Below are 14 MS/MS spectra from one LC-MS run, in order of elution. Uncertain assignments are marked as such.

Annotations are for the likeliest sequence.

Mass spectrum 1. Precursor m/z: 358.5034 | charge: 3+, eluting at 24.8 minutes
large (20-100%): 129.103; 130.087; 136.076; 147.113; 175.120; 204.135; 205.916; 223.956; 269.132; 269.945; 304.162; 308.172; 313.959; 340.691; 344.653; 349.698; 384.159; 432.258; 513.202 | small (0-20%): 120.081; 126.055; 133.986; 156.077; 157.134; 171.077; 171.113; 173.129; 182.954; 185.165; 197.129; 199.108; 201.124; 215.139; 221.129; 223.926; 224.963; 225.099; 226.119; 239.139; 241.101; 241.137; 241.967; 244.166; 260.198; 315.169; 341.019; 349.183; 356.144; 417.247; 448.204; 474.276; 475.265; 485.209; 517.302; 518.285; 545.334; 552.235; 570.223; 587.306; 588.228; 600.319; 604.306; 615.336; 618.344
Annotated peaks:
m/z 129.10: y1-H2O
m/z 130.09: y1-NH3
m/z 147.11: y1
m/z 244.17: y2
m/z 570.22: b5
m/z 600.32: y5
Proposed sequence: TM(ox)SHPQMPK with an M+1 precursor
P(correct): 40%
Also possible: TMSH(ox)PQMPK with an M+1 precursor [5%]; another sequence or form [55%]

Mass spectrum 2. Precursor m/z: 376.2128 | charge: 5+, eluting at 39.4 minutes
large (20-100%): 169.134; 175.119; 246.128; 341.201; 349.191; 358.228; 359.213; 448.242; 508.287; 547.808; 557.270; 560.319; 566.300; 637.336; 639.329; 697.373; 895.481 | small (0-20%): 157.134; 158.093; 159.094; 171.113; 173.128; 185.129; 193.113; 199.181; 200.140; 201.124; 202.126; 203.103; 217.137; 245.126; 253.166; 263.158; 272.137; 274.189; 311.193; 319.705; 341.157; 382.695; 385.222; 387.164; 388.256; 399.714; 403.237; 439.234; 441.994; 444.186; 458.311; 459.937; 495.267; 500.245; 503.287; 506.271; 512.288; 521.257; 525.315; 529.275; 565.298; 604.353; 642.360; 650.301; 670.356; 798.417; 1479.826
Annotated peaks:
m/z 157.13: int. LA-CO
m/z 158.09: y1-NH3
m/z 171.11: int. GL
m/z 173.13: int. TV-CO
m/z 175.12: y1
m/z 185.13: int. LA
m/z 193.11: b3^2+
m/z 200.14: int. AK
m/z 201.12: int. TV
m/z 253.17: b2-NH3
m/z 272.14: int. RD
m/z 274.19: y2
m/z 349.19: y6^2+
m/z 385.22: b3
m/z 387.16: int. RDN(deam)
m/z 399.71: y7^2+
m/z 403.24: y11^3+
m/z 439.23: y8-H2O^2+
m/z 444.19: int. RDN(deam)G
m/z 448.24: y8^2+
m/z 459.94: y13^3+
m/z 500.25: b4
m/z 503.29: y4
m/z 512.29: y9^2+
m/z 529.28: a5
m/z 547.81: y10^2+
m/z 557.27: b5
m/z 560.32: y5
m/z 604.35: y11^2+
m/z 642.36: a6
m/z 670.36: b6
m/z 697.37: y6
m/z 798.42: y7
m/z 895.48: y8
Proposed sequence: LRDN(deam)GLLAKPTHGQTVR
P(correct): 99%
Also possible: none
Chemical formula: C80H137N27O25 | Bonds covered: 13 of 16 | From protein: Ornithine aminotransferase (101738901, A0A8R2ASW3) | Order not fixed by the main ion series: L1-D3, Q14-T15

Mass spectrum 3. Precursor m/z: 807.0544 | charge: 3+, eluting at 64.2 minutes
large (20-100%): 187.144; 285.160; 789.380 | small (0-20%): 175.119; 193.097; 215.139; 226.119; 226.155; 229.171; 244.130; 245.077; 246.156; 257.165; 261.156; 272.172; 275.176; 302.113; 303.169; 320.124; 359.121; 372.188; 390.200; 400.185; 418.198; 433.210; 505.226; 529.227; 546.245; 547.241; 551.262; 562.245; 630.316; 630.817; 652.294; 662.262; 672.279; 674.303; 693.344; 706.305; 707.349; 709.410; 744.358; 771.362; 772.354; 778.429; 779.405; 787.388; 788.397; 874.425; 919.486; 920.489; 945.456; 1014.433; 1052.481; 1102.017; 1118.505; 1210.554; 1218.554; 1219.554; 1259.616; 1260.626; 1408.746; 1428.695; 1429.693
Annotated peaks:
m/z 175.12: y1
m/z 187.14: a2
m/z 215.14: b2
m/z 272.17: y2
m/z 546.25: y4
m/z 674.30: y5
m/z 787.39: y6
m/z 788.40: y6 M+1
m/z 874.43: y7
m/z 945.46: y8
m/z 1218.55: y11
m/z 1219.55: y11 M+1
m/z 1428.70: y13
m/z 1429.69: y13 M+1
Proposed sequence: TLVC(cam)EC(cam)PKPLTGDASLQC(cam)NPR with an M+3 precursor
P(correct): 99%
Also possible: none
Chemical formula: C99H166N30O34S3 | Bonds covered: 10 of 20 | From protein: Dumpy (692894, A0A8R2QU45) | Order not fixed by the main ion series: T1-L2, V3-K8, P9-L10, T11-D13, C18-N19

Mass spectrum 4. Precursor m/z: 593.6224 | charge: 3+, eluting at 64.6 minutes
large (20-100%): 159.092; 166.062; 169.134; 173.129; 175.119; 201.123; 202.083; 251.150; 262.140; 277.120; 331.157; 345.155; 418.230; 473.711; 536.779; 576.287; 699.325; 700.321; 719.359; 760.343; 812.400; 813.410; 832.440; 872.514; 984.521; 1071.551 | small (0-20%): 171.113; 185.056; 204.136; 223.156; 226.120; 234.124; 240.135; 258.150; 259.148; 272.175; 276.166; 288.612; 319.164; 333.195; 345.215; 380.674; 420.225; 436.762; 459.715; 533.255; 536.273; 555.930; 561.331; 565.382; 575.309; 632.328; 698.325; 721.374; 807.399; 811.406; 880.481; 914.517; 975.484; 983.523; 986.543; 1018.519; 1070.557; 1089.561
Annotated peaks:
m/z 159.09: W immonium
m/z 173.13: int. LS-CO
m/z 201.12: int. LS
m/z 223.16: a2
m/z 251.15: b2
m/z 262.14: y2
m/z 345.16: b6^2+
m/z 380.67: b7^2+
m/z 418.23: y4
m/z 473.71: b8^2+
m/z 533.26: y5
m/z 536.27: y10-H2O^2+
m/z 536.78: y10-H2O^2+ M+1
m/z 632.33: y6
m/z 700.32: b13-H2O^2+
m/z 719.36: y7
m/z 760.34: b7
m/z 832.44: y8
m/z 1018.52: y9
m/z 1071.55: y10-H2O
m/z 1089.56: y10
Proposed sequence: LHEDGHAWLSVDGVDK with an M+1 precursor
P(correct): 99%
Also possible: none
Chemical formula: C78H116N22O26 | Bonds covered: 9 of 15 | Order not fixed by the main ion series: L1-H2, E3-H6, G13-V14, D15-K16

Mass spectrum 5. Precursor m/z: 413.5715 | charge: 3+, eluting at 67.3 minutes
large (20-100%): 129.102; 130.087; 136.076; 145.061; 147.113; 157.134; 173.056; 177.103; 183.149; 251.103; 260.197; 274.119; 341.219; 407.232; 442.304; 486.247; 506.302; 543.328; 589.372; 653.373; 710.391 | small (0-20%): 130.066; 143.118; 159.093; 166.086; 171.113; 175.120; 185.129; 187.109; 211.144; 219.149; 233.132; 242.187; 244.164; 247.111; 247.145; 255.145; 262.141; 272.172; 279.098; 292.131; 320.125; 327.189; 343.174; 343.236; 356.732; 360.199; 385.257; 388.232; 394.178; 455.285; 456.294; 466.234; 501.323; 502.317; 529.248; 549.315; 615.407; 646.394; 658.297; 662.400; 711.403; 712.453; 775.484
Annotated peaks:
m/z 129.10: y1-H2O
m/z 130.09: y1-NH3
m/z 136.08: Y immonium
m/z 147.11: y1
m/z 157.13: a2
m/z 171.11: y3^2+
m/z 185.13: b2
m/z 244.16: y2
m/z 341.22: y3
m/z 407.23: parent-H2O^3+
m/z 549.32: y5
m/z 662.40: y6
m/z 775.48: y7
Proposed sequence: AIDYILAHPPK with an M+1 precursor
P(correct): 99%
Also possible: none
Chemical formula: C59H92N14O15 | Bonds covered: 7 of 10 | From protein: Putative cuticle protein (BmorCPR42, C0H6N4) | Order not fixed by the main ion series: A1-I2, D3-Y4, A7-H8

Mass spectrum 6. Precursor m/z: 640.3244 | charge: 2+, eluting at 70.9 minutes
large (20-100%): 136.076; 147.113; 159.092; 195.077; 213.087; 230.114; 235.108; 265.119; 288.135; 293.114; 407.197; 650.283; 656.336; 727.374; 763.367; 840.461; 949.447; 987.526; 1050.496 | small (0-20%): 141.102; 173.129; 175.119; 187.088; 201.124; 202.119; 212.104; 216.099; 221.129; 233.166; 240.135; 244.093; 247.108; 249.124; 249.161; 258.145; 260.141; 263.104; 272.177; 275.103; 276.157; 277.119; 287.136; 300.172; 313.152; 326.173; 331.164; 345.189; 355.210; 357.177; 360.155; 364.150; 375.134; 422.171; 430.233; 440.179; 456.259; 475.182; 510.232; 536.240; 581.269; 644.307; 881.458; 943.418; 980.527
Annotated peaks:
m/z 136.08: Y immonium
m/z 147.11: y1
m/z 201.12: y2-NH3
m/z 265.12: a2
m/z 275.10: b2-H2O
m/z 293.11: b2
m/z 355.21: y3
m/z 422.17: b3-H2O
m/z 440.18: b3
m/z 456.26: y4
m/z 656.34: y6
m/z 727.37: y7
m/z 840.46: y8
m/z 987.53: y9
Proposed sequence: (ac)-SYFLAAETHAK
P(correct): 60%
Also possible: another sequence or form [40%]

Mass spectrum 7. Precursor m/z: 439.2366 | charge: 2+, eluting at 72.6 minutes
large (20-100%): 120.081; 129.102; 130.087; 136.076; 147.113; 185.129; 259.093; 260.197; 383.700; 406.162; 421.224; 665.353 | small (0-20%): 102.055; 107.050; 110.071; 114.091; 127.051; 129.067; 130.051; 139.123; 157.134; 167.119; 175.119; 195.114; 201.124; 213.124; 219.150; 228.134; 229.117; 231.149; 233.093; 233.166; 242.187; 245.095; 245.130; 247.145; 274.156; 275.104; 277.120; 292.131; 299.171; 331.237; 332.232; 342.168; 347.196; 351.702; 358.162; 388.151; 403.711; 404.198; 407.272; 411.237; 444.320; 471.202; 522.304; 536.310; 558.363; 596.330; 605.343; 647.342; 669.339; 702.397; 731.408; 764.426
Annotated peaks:
m/z 102.06: E immonium
m/z 120.08: F immonium
m/z 129.10: y1-H2O
m/z 130.09: y1-NH3
m/z 147.11: y1
m/z 185.13: a2
m/z 195.11: b2-H2O
m/z 201.12: int. VE-CO
m/z 213.12: b2
m/z 229.12: int. VE
m/z 242.19: y2-H2O
m/z 259.09: int. EE
m/z 260.20: y2
m/z 277.12: int. EF
m/z 342.17: b3
m/z 358.16: int. VEE
m/z 388.15: int. EEF-H2O
m/z 406.16: int. EEF
m/z 407.27: y3
m/z 536.31: y4
m/z 647.34: y5-H2O
m/z 665.35: y5
m/z 764.43: y6
Proposed sequence: (ac)-AVEEFLK
P(correct): 85%
Also possible: another sequence or form [15%]
Chemical formula: C41H64N8O13 | Bonds covered: 6 of 6 | Order not fixed by the main ion series: none

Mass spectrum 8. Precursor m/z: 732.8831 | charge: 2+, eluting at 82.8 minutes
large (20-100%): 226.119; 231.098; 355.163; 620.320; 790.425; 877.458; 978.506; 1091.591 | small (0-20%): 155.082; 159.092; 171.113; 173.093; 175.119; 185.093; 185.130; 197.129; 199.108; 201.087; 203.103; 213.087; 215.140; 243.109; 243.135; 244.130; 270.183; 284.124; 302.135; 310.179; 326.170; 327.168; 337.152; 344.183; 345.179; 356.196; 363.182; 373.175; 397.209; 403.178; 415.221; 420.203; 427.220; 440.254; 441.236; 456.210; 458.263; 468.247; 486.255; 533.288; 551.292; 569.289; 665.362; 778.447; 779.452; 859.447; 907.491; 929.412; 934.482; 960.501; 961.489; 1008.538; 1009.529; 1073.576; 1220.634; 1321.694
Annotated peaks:
m/z 155.08: int. AT-H2O
m/z 171.11: int. GI
m/z 173.09: int. AT
m/z 175.12: y1
m/z 197.13: int. LT-H2O
m/z 203.10: int. TE-CO
m/z 213.09: int. TE-H2O
m/z 215.14: int. LT
m/z 226.12: b3-H2O
m/z 231.10: int. TE
m/z 243.14: int. EL
m/z 244.13: b3
m/z 284.12: int. ATE-H2O
m/z 302.14: int. ATE
m/z 326.17: int. TEL-H2O
m/z 344.18: int. TEL
m/z 345.18: a4
m/z 355.16: b4-H2O
m/z 363.18: y3
m/z 373.18: b4
m/z 403.18: y4-NH3
m/z 415.22: int. ATEL
m/z 420.20: y4
m/z 458.26: a5
m/z 468.25: b5-H2O
m/z 486.26: b5
m/z 533.29: y5
m/z 569.29: b6-H2O
m/z 620.32: y6
m/z 790.43: y8
m/z 859.45: y9-H2O
m/z 877.46: y9
m/z 960.50: y10-H2O
m/z 978.51: y10
m/z 1073.58: y11-H2O
m/z 1091.59: y11
m/z 1220.63: y12
m/z 1321.69: y13
Proposed sequence: AATELTSGISLGGMR with an M+1 precursor
P(correct): 99%
Also possible: none
Chemical formula: C60H106N18O22S | Bonds covered: 11 of 14 | From protein: N-acetylneuraminate lyase (A0A8R2R6R7) | Order not fixed by the main ion series: G8-I9, G13-M14

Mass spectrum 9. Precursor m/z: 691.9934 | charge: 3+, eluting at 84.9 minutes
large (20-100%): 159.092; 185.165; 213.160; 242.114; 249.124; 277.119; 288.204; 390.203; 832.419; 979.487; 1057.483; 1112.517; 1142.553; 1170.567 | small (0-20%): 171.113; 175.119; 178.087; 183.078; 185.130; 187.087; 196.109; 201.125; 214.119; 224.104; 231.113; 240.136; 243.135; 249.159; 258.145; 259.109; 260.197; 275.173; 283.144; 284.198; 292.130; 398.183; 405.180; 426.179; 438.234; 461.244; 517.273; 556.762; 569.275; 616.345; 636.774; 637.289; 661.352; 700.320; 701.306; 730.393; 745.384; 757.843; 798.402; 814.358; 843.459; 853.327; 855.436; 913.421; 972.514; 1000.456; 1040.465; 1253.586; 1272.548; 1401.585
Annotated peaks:
m/z 249.12: a2
m/z 259.11: b2-H2O
m/z 260.20: y2
m/z 277.12: b2
m/z 284.20: int. LAV
m/z 390.20: b3
m/z 461.24: b4
m/z 556.76: y10^2+
m/z 636.77: y11^2+
m/z 661.35: y6
m/z 701.31: y12^2+
m/z 757.84: y13^2+
m/z 798.40: y7
m/z 855.44: y8
m/z 1112.52: y10
m/z 1272.55: y11
m/z 1401.59: y12
Proposed sequence: (ac)-AYLAVIEC(cam)PC(cam)GHSANEIK
P(correct): 60%
Also possible: another sequence or form [40%]

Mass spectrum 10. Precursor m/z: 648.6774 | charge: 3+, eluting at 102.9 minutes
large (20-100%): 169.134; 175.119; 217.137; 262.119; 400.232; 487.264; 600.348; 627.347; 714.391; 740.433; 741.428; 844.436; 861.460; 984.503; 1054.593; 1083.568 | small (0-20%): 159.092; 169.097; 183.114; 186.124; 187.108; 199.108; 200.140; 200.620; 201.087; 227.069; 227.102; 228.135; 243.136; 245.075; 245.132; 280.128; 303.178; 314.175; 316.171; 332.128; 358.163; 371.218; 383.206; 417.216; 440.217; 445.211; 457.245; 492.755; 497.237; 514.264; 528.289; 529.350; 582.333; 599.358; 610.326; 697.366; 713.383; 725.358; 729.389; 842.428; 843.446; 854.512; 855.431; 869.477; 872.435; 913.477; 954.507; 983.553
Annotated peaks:
m/z 169.10: int. PA
m/z 175.12: y1
m/z 200.14: int. NL-CO
m/z 200.62: y4^2+
m/z 201.09: int. AE
m/z 228.14: int. NL
m/z 243.14: int. LE
m/z 262.12: int. FN
m/z 303.18: y3
m/z 314.18: b6^2+
m/z 358.16: int. LED
m/z 383.21: y4-NH3
m/z 400.23: y4
m/z 440.22: b4-NH3
m/z 457.25: b4
m/z 487.26: y5
m/z 492.76: b9^2+
m/z 497.24: b5-NH3
m/z 514.26: b5
m/z 582.33: y6-H2O
m/z 599.36: a6
m/z 600.35: y6
m/z 610.33: b6-NH3
m/z 627.35: b6
m/z 697.37: y7-NH3
m/z 714.39: y7
m/z 729.39: b13^2+
m/z 740.43: b7
m/z 843.45: y8-H2O
m/z 844.44: y8-NH3
m/z 861.46: y8
m/z 869.48: b8
m/z 984.50: b9
m/z 1083.57: b10
Proposed sequence: AAEK(cam)GLLEDVFNLSPAGR
P(correct): 55%
Also possible: (cam)-AAEKGLLEDVFNLSPAGR [15%]; AAE(cam)KGLLEDVFNLSPAGR [5%]; another sequence or form [25%]

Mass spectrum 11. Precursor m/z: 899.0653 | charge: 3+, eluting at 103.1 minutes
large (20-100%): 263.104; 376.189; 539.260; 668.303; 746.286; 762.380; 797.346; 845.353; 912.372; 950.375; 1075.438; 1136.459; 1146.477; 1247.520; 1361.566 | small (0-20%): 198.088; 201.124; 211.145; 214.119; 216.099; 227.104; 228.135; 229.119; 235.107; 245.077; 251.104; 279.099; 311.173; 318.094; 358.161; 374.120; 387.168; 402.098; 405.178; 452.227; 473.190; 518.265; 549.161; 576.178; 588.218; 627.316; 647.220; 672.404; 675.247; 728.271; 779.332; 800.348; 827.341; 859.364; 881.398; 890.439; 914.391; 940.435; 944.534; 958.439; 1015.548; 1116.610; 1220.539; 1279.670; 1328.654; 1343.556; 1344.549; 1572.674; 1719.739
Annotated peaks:
m/z 198.09: int. NT-H2O
m/z 201.12: int. EV-CO
m/z 216.10: int. NT
m/z 228.14: int. IN
m/z 229.12: int. EV
m/z 235.11: int. AY
m/z 245.08: int. DE
m/z 251.10: int. YD-CO
m/z 263.10: int. FD
m/z 279.10: int. YD
m/z 318.09: int. SDD
m/z 358.16: int. EEV
m/z 374.12: int. DEE
m/z 376.19: int. IFD
m/z 452.23: y4
m/z 473.19: int. DEEV
m/z 539.26: y5
m/z 668.30: y6
m/z 728.27: b7-H2O
m/z 746.29: b7
m/z 779.33: y7-H2O
m/z 797.35: y7
m/z 827.34: b8-H2O
m/z 845.35: b8
m/z 912.37: y8
m/z 940.44: b9-H2O
m/z 958.44: b9
m/z 1075.44: y9
m/z 1146.48: y10
m/z 1220.54: b11
m/z 1247.52: y11
m/z 1343.56: y12-H2O
m/z 1344.55: y12-NH3
m/z 1361.57: y12
Proposed sequence: VASDDEEVIFDINTAYDEESGGYR with an M+1 precursor
P(correct): 99%
Also possible: none
Chemical formula: C115H168N28O47 | Bonds covered: 13 of 23 | Order not fixed by the main ion series: V1-E7, F10-D11, G21-R24

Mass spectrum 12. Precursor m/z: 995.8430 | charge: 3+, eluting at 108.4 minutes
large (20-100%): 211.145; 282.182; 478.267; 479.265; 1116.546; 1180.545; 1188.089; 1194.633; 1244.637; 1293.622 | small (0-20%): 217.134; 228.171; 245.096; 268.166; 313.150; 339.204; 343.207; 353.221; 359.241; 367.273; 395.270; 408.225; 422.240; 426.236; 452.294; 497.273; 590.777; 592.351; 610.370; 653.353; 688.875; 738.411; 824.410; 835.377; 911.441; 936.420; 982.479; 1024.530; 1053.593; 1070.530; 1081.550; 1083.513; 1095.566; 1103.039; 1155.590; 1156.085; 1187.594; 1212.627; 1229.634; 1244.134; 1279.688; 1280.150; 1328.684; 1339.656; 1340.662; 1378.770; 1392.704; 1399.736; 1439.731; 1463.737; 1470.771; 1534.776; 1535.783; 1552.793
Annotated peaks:
m/z 282.18: int. APL
m/z 313.15: b4
m/z 343.21: y3
m/z 353.22: int. APLA
m/z 395.27: int. PLAI
m/z 408.23: b5-H2O
m/z 426.24: b5
m/z 479.27: b6-H2O
m/z 497.27: b6
m/z 590.78: y11^2+
m/z 592.35: b7-H2O
m/z 835.38: y8
m/z 936.42: y9
m/z 1116.55: y11-CH4SO
m/z 1155.59: y23-CH4SO^2+
m/z 1156.09: y23-CH4SO^2+ M+1
m/z 1180.55: y11
m/z 1187.59: y23^2+
m/z 1188.09: y23^2+ M+1
m/z 1229.63: y12-CH4SO
m/z 1244.13: y24^2+
m/z 1244.64: y24^2+ M+1
m/z 1293.62: y12
m/z 1392.70: y13
m/z 1399.74: y14-CH4SO
m/z 1463.74: y14
m/z 1470.77: y15-CH4SO
m/z 1534.78: y15
m/z 1535.78: y15 M+1
Proposed sequence: GSAPLAIGLSITAC(cam)HAAVIPFTGSSM(ox)NPAR with an M+2 precursor
P(correct): 90%
Also possible: none
Chemical formula: C129H211N37O40S2 | Bonds covered: 12 of 29 | Order not fixed by the main ion series: G1-P4, G8-H15, P20-F21, G23-N27, P28-R30

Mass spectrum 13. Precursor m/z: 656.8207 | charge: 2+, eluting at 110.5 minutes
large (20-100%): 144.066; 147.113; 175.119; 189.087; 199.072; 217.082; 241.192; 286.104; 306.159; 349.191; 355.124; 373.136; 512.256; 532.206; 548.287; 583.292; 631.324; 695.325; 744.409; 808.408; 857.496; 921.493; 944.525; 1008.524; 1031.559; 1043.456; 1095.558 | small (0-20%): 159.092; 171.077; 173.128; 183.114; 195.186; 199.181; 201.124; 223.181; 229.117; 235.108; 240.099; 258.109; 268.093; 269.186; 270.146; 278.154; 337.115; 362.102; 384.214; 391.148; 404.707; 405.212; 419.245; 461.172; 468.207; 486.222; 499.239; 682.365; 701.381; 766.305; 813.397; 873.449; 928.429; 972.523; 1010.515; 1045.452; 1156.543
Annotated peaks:
m/z 175.12: y1
m/z 189.09: a2
m/z 199.07: b2-H2O
m/z 217.08: b2
m/z 286.10: b3-H2O
m/z 306.16: y2
m/z 373.14: b4-H2O
m/z 391.15: b4
m/z 404.71: y6^2+
m/z 405.21: y6^2+ M+1
m/z 419.25: y3
m/z 486.22: b5-H2O
m/z 548.29: y4
m/z 631.32: y5-CH4SO
m/z 695.33: y5
m/z 744.41: y6-CH4SO
m/z 808.41: y6
m/z 857.50: y7-CH4SO
m/z 921.49: y7
m/z 944.53: y8-CH4SO
m/z 1008.52: y8
m/z 1031.56: y9-CH4SO
m/z 1095.56: y9
Proposed sequence: DTSSLLM(ox)ELMR with an M+1 precursor
P(correct): 99%
Also possible: none
Chemical formula: C53H94N14O20S2 | Bonds covered: 9 of 10 | From protein: t-SNARE coiled-coil homology domain-containing protein (A0A8R2AJB6) | Order not fixed by the main ion series: D1-T2

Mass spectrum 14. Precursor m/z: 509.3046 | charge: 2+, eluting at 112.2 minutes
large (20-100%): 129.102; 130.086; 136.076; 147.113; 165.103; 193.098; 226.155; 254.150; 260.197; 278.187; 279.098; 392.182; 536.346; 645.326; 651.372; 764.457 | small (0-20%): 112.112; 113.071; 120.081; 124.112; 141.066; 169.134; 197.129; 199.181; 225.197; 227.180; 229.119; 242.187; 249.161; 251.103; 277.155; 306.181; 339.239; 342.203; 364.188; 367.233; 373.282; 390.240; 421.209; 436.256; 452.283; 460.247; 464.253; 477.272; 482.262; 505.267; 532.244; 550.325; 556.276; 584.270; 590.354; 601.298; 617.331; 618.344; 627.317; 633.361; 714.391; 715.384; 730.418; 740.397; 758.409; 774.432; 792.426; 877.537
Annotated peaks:
m/z 113.07: a2
m/z 129.10: y1-H2O
m/z 130.09: y1-NH3
m/z 136.08: Y immonium
m/z 141.07: b2
m/z 147.11: y1
m/z 169.13: int. T(-h2o)L-CO
m/z 197.13: int. T(-h2o)L
m/z 226.16: a3
m/z 229.12: int. LD
m/z 242.19: y2-H2O
m/z 249.16: int. YL-CO
m/z 251.10: int. DY-CO
m/z 254.15: b3
m/z 260.20: y2
m/z 277.16: int. YL
m/z 279.10: int. DY
m/z 339.24: a4
m/z 342.20: int. LLD
m/z 367.23: b4
m/z 373.28: y3
m/z 390.24: int. YLL
m/z 392.18: int. LDY
m/z 464.25: b5-H2O
m/z 482.26: b5
m/z 505.27: int. LLDY
m/z 536.35: y4
m/z 617.33: a6
m/z 627.32: b6-H2O
m/z 633.36: y5-H2O
m/z 645.33: b6
m/z 651.37: y5
m/z 730.42: a7
m/z 740.40: b7-H2O
m/z 758.41: b7
m/z 764.46: y6
m/z 877.54: y7
Proposed sequence: GT(-h2o)LLDYLLK
P(correct): 90%
Also possible: none
Chemical formula: C49H80N10O13 | Bonds covered: 7 of 8 | Order not fixed by the main ion series: G1-T2

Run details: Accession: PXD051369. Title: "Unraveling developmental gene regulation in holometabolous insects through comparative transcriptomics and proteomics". The biological material was derived from Bombyx mori. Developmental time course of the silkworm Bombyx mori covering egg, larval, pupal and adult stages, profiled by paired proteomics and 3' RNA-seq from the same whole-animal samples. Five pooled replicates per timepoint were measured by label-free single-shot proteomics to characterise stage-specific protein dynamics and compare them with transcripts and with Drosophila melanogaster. The sample: material: whole animal; time: pupa, day 3 post-pupation; stage: pupa. Proteolysis: trypsin. Mass spectrometer Orbitrap Exploris 480, fragmentation HCD.